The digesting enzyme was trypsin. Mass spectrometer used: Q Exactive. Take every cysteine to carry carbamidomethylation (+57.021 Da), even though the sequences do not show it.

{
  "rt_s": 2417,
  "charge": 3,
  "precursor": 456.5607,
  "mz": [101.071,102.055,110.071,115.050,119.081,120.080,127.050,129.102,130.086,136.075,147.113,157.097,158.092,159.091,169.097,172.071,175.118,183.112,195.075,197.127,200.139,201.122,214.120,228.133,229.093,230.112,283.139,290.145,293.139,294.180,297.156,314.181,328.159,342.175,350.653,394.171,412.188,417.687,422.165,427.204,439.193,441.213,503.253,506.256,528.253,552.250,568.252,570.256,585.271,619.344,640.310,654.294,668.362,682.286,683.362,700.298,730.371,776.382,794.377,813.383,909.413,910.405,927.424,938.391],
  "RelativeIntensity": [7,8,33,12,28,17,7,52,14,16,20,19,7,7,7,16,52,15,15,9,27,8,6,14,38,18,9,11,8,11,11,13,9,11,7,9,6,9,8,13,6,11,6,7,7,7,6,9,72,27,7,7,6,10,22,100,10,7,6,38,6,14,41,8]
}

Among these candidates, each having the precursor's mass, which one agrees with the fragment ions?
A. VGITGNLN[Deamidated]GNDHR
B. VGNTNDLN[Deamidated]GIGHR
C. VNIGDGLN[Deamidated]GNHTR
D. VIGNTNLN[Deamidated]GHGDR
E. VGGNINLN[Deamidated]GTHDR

The answer is E, VGGNINLN[Deamidated]GTHDR.

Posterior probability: 0.99
Fragment matches: 700.298: y6, 585.271: y5, 175.118: y1, 129.102: a2, 927.424: y8, 229.093: int. GGN, 813.383: y7, 110.071: imm H, 200.139: int. NI-28, 157.097: b2, 172.071: int. GN, 228.133: int. NI, 910.405: y8-17, 427.204: y3, 115.050: int. GG, 290.145: y2, 342.175: int. NIN, 682.286: y6-18, 328.159: b4, 293.139: y5^2+, 528.253: y4, 350.653: y6^2+, 158.092: y1-17, 909.413: y8-18, 214.120: b3